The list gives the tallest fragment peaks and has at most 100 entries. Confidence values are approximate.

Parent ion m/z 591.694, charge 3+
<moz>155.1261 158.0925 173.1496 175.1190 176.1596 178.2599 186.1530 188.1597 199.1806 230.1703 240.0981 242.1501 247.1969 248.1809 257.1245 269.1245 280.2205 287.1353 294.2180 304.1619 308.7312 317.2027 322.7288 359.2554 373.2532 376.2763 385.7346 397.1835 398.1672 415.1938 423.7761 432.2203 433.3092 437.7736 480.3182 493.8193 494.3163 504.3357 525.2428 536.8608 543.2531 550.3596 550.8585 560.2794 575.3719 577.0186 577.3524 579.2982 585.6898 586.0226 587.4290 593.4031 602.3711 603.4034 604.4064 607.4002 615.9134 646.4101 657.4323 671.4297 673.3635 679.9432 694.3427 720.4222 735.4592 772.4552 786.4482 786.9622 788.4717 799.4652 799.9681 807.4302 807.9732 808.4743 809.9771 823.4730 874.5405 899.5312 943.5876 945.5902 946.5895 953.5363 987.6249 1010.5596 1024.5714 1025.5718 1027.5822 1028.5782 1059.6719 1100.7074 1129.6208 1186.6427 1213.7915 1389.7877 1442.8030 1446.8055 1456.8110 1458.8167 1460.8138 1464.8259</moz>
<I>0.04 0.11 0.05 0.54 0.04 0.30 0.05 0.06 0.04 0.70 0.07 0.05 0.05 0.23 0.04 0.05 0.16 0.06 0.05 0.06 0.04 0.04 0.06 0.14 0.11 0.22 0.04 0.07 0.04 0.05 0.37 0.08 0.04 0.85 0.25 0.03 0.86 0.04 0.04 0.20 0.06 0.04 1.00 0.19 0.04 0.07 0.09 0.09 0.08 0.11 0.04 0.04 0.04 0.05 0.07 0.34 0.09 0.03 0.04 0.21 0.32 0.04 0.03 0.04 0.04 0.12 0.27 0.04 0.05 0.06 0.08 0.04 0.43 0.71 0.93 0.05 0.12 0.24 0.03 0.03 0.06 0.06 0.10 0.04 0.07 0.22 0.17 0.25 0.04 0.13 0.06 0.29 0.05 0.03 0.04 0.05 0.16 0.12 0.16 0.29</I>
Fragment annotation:
y1	175.1190
y2	304.1619
y3	432.2203
y4	560.2794
y5	673.3635
y6	786.4482
y7	899.5312
y8	1028.5782
y9	1129.6208
y10	1186.6427
b1	587.4290
b1++	294.2180
b2++	322.7288
b3++	373.2532
b4	874.5405
b4++	437.7736
b5	987.6249
b5++	494.3163
b6	1100.7074
b6++	550.8585
b7	1213.7915
b7++	607.4002
b8++	671.4297
b9++	735.4592
y1-NH3	158.0925
y2-NH3	287.1353
y3-NH3	415.1938
y4-NH3	543.2531
y8-H2O	1010.5596
prec-H2O+++	585.6898
prec-NH3+++	586.0226
internal-LQ	242.1501
internal-QQ	257.1245
whole tag	230.1703
Top candidate: [TMT6plex]-K[TMT6plex]GTELLLQQER, 0.99
Elemental formula: C72[13C]8H139N19[15N]2O23 | Explained intensity: 50% | Bonds covered: 10 of 10 | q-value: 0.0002 | Precursor neutral mass: 1772.060 Da | Order not fixed by the main ion series: none

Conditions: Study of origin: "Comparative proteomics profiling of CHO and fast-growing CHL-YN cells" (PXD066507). Species sampled: Cricetulus griseus. enzyme=trypsin. The instrument was Orbitrap Fusion Lumos, and the fragmentation method was HCD.